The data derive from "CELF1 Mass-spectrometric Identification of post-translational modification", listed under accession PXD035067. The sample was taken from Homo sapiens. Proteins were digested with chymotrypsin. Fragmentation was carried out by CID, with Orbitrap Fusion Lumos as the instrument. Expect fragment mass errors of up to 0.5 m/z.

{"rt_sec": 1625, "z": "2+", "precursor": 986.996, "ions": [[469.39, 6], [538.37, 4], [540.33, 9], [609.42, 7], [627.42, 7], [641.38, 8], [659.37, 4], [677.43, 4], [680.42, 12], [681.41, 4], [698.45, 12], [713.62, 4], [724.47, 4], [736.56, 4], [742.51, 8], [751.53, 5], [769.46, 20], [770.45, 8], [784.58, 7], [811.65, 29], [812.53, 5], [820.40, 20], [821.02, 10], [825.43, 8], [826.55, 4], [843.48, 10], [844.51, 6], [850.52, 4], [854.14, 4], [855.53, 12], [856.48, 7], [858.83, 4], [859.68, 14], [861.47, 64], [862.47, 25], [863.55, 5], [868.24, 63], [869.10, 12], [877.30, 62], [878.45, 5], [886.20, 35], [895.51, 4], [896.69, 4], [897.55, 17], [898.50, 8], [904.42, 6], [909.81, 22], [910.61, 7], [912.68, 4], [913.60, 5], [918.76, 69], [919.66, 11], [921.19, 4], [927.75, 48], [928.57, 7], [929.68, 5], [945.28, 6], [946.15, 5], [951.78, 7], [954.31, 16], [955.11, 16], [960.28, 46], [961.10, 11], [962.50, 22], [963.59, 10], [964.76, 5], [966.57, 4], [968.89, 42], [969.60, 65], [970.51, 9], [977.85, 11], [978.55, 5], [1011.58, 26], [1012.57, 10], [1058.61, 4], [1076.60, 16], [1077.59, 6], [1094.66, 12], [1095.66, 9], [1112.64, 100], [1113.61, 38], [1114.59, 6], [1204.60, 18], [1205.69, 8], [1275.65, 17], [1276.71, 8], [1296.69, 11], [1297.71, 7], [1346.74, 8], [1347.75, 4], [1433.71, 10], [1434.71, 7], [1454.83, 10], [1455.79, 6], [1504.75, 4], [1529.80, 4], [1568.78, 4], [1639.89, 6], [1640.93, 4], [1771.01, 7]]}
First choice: AALAAAASAAQNTPSGTNALTT
Posterior probability: 99%
Elemental formula: C81H137N25O32
Bond coverage: 12 of 21
Species: Homo sapiens
Specificity: one end was not made by the enzyme
Residues the ladder does not order: A1-A6, P14-S15, G16-T17, L20-T22
Fragment matches:
677.43 → y7
861.47 → y9
962.50 → y10
1076.60 → y11
1204.60 → y12
1275.65 → y13
1346.74 → y14
1433.71 → y15
1504.75 → y16
469.39 → b6
540.33 → b7
627.42 → b8
698.45 → b9
769.46 → b10
897.55 → b11
1011.58 → b12
1112.64 → b13
1296.69 → b15
1454.83 → b17
1568.78 → b18
1639.89 → b19
659.37 → y7-H2O
843.48 → y9-H2O
1058.61 → y11-H2O
609.42 → b8-H2O
680.42 → b9-H2O
751.53 → b10-H2O
1094.66 → b13-H2O
977.85 → precursor-H2O^2
770.45 → b10 13C
862.47 → y9 13C
898.50 → b11 13C
963.59 → y10 13C
1012.57 → b12 13C
1077.59 → y11 13C
1095.66 → b13-H2O 13C
1113.61 → b13 13C
1205.69 → y12 13C
1276.71 → y13 13C
1297.71 → b15 13C
1347.75 → y14 13C
1434.71 → y15 13C
1455.79 → b17 13C
1640.93 → b19 13C